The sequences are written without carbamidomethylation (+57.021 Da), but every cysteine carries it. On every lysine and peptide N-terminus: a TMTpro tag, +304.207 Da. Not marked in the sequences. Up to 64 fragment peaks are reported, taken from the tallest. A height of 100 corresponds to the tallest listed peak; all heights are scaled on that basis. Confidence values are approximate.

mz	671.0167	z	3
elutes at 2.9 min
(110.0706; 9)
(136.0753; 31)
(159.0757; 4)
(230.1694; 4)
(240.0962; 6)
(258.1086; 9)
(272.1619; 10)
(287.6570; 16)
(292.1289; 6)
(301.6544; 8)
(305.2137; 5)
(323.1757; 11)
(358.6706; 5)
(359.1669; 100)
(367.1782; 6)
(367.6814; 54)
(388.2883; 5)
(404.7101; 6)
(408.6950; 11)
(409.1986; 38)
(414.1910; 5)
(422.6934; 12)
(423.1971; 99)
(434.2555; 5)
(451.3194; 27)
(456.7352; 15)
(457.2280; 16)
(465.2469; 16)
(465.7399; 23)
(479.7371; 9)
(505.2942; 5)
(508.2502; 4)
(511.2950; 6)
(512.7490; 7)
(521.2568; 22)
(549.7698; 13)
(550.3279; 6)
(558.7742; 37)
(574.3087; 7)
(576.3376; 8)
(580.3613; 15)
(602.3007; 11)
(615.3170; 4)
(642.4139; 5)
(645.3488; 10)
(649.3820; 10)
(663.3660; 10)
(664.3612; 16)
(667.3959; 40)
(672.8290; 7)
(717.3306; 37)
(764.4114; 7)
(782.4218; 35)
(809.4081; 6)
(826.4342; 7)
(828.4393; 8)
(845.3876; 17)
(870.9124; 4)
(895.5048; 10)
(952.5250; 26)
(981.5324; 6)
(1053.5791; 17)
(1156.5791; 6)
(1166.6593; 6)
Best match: CHDQLTGLDSEK, probability 0.99
Modified residues: only the fixed ones; Calculated mass: 2010.0337 Da; Mass error: -2.7 ppm; Share of listed intensity explained: 61%; Bonds covered: 11 of 11; From protein: Kinesin-like protein KIF1C (KIF1C, O43896); Position in protein: 229-240; Taxon: Homo sapiens; Measured neutral mass: 2010.028 Da; Residues whose order the peaks leave open: none
Peak identities: 451.3194 is y1 +K; 580.3613 is y2 +E; 667.3959 is y3 +S; 782.4218 is y4 +D; 895.5048 is y5 +L; 952.5250 is y6 +G; 1053.5791 is y7 +T; 1166.6593 is y8 +L; 465.2469 is b1 +C; 602.3007 is b2 +H; 301.6544 is b2++; 717.3306 is b3 +D; 359.1669 is b3++; 845.3876 is b4 +Q; 423.1971 is b4++; 479.7371 is b5++ +L; 558.7742 is b7++ +TG; 615.3170 is b8++ +L; 672.8290 is b9++ +D; 649.3820 is y3-H2O; 764.4114 is y4-H2O; 414.1910 is b4-H2O++; 521.2568 is b6-H2O++; 549.7698 is b7-H2O++; 574.3087 is a2; 159.0757 is int(TG); 272.1619 is int(LTG); 110.0706 is immonium H; 305.2137 is tag ion

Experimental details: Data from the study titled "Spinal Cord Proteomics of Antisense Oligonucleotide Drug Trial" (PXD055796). Derived from Homo sapiens. Digestion of the proteins employed trypsin. MS/MS on Orbitrap Astral, fragmentation by HCD.